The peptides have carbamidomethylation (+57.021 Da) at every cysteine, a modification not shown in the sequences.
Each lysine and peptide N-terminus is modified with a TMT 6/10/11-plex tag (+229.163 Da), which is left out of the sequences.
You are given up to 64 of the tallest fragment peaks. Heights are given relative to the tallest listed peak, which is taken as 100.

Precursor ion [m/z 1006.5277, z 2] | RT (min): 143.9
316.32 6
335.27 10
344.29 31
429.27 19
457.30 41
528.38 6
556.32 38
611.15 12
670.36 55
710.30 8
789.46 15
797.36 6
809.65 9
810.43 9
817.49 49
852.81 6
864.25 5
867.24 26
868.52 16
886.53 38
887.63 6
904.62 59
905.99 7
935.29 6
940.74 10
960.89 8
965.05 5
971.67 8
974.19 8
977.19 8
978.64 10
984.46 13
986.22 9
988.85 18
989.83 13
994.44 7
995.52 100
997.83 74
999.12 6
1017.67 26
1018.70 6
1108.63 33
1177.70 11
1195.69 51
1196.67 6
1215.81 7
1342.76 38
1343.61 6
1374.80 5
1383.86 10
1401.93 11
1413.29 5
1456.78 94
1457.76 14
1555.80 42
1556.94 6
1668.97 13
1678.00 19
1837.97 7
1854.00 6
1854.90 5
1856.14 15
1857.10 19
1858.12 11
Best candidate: NLVNFSLPTSVFECR (secure)
Chemical formula: C87[13C]4H143N22[15N]O26S | Backbone bonds with an ion: 12 of 14 | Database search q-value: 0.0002 | Source protein: Sister chromatid cohesion protein (PAPYR_11851, A0ABQ8U2Y3) | Protein's organism: Paratrimastix pyriformis | Observed mass: 2011.041 Da | Residues the ladder does not order: P8-T9, F12-E13
Explained peaks:
335.27,y2+ +CR
611.15,y4+ +FE
710.30,y5+ +V
797.36,y6+ +S
995.52,y8+ +PT
1108.63,y9+ +L
1195.69,y10+ +S
1342.76,y11+ +F
1456.78,y12+ +N
1555.80,y13+ +V
1668.97,y14+ +L
344.29,b1+ +N
457.30,b2+ +L
556.32,b3+ +V
670.36,b4+ +N
817.49,b5+ +F
904.62,b6+ +S
1017.67,b7+ +L
1215.81,b9+ +PT
1401.93,b11+ +SV
1678.00,b13+ +FE
1837.97,b14+ +C
1177.70,y10-H2O+
886.53,b6-H2O+
1383.86,b11-H2O+
316.32,a1+
429.27,a2+
528.38,a3+
789.46,a5+
997.83,precursor-H2O++
1018.70,b7+ isotope
1196.67,y10+ isotope
1343.61,y11+ isotope
1457.76,y12+ isotope
1556.94,y13+ isotope

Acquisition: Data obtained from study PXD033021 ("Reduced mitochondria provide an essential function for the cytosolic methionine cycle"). organism=Paratrimastix pyriformis. Recorded for this sample: material: cells; tmt channels: differential centrifugation subcellular fractions (LOPIT). Proteins were proteolysed with trypsin. Which instrument and fragmentation? Orbitrap Fusion and CID. Fragment tolerance: 0.5 m/z.